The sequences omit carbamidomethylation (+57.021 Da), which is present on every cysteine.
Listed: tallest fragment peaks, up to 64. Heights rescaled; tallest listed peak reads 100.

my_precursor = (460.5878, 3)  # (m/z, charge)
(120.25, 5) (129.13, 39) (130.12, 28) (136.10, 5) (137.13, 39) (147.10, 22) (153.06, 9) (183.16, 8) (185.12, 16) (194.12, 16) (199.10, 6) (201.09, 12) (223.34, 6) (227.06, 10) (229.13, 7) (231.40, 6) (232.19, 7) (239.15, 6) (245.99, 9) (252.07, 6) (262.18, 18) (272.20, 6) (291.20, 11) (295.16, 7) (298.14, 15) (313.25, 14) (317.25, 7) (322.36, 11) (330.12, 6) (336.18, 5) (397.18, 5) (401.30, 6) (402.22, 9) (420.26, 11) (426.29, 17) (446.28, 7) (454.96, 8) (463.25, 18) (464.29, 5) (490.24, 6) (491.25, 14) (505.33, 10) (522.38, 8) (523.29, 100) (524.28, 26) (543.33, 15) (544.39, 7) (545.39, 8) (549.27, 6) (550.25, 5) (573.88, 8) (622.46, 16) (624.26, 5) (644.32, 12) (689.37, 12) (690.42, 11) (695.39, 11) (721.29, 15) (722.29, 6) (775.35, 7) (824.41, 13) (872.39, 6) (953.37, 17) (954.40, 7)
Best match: K[+8.0142]PGK[+8.0142]EEGDPLQR[+10.0083] - very strong, 99%
PTMs: a heavy SILAC label on K1, a heavy SILAC label on K4 and a heavy SILAC label on R12
Precursor mass error: +0.1 ppm
Bonds covered: 10 of 11
Organism: Homo sapiens
Measured neutral mass: 1378.742 Da
Peak labels: [(185.12, "y1"), (262.18, "y4++"), (291.20, "b3"), (295.16, "y2-H2O"), (313.25, "y2"), (420.26, "b8-H2O++"), (426.29, "y3"), (454.96, "precursor-H2O+++"), (505.33, "y4-H2O"), (523.29, "y4"), (524.28, "y4 iso1"), (545.39, "y9++"), (573.88, "y10++"), (622.46, "y11++"), (695.39, "y6"), (824.41, "y7"), (953.37, "y8")]

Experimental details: Organism of origin: Homo sapiens. MS instrument: Orbitrap Fusion. Low-resolution MS/MS; allow 0.5 m/z on fragment masses.